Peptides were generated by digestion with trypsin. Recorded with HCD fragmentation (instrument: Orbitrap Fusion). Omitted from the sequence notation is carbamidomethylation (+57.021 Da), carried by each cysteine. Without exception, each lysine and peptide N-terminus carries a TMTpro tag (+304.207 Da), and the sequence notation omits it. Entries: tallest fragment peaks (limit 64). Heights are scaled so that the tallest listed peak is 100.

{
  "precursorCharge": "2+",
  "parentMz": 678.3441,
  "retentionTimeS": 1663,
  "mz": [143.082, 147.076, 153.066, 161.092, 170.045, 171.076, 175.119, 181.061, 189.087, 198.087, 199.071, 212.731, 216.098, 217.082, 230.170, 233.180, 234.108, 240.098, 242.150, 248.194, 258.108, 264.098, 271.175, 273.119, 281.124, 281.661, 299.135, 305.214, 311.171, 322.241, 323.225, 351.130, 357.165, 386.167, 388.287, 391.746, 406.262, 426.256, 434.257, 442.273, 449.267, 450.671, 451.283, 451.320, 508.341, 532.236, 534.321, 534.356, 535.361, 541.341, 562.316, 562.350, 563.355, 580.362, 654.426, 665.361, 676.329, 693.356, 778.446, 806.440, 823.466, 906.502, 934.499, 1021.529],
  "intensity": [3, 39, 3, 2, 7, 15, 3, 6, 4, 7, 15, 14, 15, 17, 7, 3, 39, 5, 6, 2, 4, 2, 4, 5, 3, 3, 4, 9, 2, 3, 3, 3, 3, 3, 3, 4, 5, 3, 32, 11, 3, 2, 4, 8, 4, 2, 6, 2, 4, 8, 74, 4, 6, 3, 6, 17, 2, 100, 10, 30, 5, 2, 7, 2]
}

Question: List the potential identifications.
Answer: EQMLQSTSQ (0.99)

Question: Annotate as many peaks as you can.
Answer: 147.076: y1 | 161.092: internal ST-CO | 171.076: internal ST-H2O | 189.087: internal ST | 216.098: y2-H2O | 217.082: y2-NH3 | 234.108: y2 | 242.150: internal LQ | 305.214: whole tag | 406.262: a1 | 434.257: b1 | 532.236: y5-H2O | 534.321: a2 | 562.316: b2 | 665.361: a3 | 676.329: b3-NH3 | 693.356: b3 | 778.446: a4 | 806.440: b4 | 906.502: a5 | 934.499: b5 | 1021.529: b6

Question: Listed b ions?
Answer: b1, b2, b3, b4, b5 and b6.

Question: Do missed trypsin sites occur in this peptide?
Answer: There are none.

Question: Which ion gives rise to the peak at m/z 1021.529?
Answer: Identity of m/z 1021.529: b6 - the first 6 residues (EQMLQS), charge 1+.